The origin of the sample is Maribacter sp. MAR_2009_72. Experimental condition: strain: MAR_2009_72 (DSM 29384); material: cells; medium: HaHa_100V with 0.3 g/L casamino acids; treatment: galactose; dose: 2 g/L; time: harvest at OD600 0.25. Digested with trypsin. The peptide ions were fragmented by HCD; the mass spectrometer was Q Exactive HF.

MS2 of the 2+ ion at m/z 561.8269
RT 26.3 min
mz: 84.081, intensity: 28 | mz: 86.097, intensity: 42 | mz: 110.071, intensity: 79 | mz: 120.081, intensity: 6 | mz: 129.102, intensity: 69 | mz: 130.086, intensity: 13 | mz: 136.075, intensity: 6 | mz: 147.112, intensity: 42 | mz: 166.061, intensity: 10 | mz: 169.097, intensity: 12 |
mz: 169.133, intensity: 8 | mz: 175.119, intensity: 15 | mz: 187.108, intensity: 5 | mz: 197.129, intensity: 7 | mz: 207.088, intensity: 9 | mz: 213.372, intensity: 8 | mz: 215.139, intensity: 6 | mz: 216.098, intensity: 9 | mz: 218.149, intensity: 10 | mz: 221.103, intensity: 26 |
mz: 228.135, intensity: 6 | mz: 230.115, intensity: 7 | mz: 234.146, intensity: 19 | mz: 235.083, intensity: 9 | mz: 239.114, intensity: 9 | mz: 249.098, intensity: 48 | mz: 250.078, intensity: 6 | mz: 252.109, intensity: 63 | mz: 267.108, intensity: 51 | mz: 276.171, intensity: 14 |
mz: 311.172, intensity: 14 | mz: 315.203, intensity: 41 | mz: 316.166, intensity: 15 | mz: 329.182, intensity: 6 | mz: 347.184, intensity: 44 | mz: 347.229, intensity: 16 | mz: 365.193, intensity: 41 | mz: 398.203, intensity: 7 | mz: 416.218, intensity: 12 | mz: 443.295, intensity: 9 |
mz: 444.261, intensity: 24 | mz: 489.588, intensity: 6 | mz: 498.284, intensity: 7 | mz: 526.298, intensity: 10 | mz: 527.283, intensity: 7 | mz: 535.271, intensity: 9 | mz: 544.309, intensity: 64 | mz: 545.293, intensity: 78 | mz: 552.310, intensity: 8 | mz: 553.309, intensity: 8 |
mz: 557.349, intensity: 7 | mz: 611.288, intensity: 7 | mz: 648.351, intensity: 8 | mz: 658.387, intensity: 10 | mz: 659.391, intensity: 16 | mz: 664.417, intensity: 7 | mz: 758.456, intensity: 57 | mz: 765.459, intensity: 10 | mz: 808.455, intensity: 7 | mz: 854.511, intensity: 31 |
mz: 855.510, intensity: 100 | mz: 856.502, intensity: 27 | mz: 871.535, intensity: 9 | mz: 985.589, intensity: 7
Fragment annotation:
84.081  immonium K-NH3
86.097  immonium L/I
110.071  immonium H
120.081  immonium F
129.102  y1-H2O
130.086  y1-NH3
147.112  y1
218.149  y2
235.083  b2-NH3
252.109  b2
315.203  y3
316.166  int. PAF
347.184  b3-H2O
365.193  b3
443.295  y4
444.261  int. PAFK
553.309  precursor-NH3^2
758.456  y7
808.455  b7
854.511  y8-NH3
871.535  y8
985.589  y9
Best hit: HNIPAFKPAK (0.99)
Mods: none | Elemental formula: C53H83N15O12 | Theoretical neutral mass: 1121.6346 Da | Precursor mass error: +4.2 ppm | Bond coverage: 7 of 9 | Peptide ends: one end was not made by the enzyme